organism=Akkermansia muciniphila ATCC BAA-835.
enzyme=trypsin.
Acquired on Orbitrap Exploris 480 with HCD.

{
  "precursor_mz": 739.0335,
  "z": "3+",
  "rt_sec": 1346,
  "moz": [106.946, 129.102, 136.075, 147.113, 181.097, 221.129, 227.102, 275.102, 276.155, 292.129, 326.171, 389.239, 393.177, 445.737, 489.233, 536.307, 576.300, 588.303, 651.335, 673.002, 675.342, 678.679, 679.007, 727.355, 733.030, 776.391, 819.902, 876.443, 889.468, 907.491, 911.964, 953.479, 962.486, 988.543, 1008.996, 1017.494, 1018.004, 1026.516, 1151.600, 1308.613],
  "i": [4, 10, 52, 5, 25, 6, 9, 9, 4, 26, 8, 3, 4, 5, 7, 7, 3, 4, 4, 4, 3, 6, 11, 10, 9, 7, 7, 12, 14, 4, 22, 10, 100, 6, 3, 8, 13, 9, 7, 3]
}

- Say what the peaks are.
  147.113 y_1 | 276.155 y_2 | 389.239 y_3 | 536.307 y_4 | 651.335 y_5 | 326.171 y_5^2+ | 907.491 y_7 | 819.902 y_13^2+ | 876.443 y_14^2+ | 911.964 y_15^2+ | 962.486 y_16^2+ | 1026.516 y_17^2+ | 292.129 b_2 | 393.177 b_3 | 1308.613 b_11 | 129.102 y_1-18 | 445.737 y_7-17^2+ | 953.479 y_16-18^2+ | 1018.004 y_17-17^2+ | 275.102 b_2-17 | 733.030 precursor-18^3+ | 136.075 Y immonium

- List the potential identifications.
  YQTALTRTEEDQKDFLEK
Certainty: 0.99

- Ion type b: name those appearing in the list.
  b2, b3 and b11.

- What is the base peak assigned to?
  Peak at m/z 962.486, assigned y_16^2+: the last 16 residues (TALTRTEEDQKDFLEK), charge 2+.

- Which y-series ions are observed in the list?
  y1, y2, y3, y4, y5, y7, y13, y14, y15, y16 and y17.

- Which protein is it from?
  HlyD family efflux transporter periplasmic adaptor subunit (Amuc_0694, B2UPZ6), residues 115 to 132.